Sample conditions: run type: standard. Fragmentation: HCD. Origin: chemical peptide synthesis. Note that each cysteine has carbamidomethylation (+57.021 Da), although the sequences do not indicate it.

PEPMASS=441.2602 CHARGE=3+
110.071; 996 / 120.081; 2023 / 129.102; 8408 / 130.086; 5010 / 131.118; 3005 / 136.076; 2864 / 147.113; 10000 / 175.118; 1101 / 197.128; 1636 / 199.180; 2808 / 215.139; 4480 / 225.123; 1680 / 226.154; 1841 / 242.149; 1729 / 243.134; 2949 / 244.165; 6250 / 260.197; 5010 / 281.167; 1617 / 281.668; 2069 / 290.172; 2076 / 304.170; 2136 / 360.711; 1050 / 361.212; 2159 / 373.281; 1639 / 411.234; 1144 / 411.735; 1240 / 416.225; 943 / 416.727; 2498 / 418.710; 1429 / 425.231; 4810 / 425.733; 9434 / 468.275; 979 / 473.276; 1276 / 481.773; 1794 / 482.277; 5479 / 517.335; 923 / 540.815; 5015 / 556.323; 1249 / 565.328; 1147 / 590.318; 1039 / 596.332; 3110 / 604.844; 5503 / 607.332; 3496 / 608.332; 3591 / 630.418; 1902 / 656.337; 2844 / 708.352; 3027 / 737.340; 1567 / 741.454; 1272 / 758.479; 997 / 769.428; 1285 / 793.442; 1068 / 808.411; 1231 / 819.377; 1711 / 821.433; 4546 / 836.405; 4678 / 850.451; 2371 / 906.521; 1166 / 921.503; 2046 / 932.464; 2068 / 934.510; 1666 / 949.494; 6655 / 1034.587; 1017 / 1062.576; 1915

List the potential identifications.
1. LQGRMTYVLIK (99%)

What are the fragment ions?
[(147.113, "y1"), (129.102, "y1-H2O"), (949.494, "b8"), (604.844, "y10²⁺"), (540.815, "y9²⁺"), (130.086, "y1-NH3"), (260.197, "y2"), (596.332, "y10-NH3²⁺"), (136.076, "imm. Y"), (932.464, "b8-NH3"), (921.503, "a8"), (1062.576, "b9"), (242.149, "b2"), (225.123, "b2-NH3"), (373.281, "y3"), (1034.587, "a9")]

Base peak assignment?
What appears at m/z 147.113 is y1, namely the last residue (K), charge 1+.